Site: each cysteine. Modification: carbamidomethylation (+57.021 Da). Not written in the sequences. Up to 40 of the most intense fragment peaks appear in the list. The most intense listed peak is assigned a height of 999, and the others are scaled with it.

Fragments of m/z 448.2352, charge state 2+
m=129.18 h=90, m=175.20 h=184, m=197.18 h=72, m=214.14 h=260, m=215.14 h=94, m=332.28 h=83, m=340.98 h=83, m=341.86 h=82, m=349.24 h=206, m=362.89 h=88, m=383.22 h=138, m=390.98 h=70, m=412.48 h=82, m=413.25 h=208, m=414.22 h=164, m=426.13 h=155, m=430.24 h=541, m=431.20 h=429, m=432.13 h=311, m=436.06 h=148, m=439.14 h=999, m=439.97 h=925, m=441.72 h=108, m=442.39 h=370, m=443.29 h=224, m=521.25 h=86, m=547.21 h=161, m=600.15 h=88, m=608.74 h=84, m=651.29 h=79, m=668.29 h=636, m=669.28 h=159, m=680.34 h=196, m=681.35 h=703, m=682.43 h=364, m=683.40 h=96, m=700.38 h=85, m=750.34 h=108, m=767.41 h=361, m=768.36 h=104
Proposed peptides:
* KVFGDSSR: 99%
Modifications: none
Chemical formula: C38H62N12O13
Calculated mass: 894.4559 Da
Mass error: -0.1 ppm
Backbone bonds with an ion: 5 of 7
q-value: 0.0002
From protein: Alpha-internexin (Ina, P46660)
Location: 17-24
Protein's organism: Mus musculus
Order not fixed by the main ion series: G4-D5
Fragment ions: y1 (175.20), y3 (349.24), precursor-H2O²⁺ (439.14), y5 (521.25), b5 (547.21), y6-NH3 (651.29), y6 (668.29), y6 13C (669.28), y7-NH3 (750.34), y7 (767.41), y7 13C (768.36)

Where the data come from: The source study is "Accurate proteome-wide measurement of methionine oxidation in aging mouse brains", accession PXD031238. The sample is from Mus musculus. The sample: strain: C57BL/6; material: brain cortex. Peptides were produced with trypsin as the protease. Data were collected with CID fragmentation on Orbitrap Fusion Lumos. Fragment tolerance: 0.5 m/z.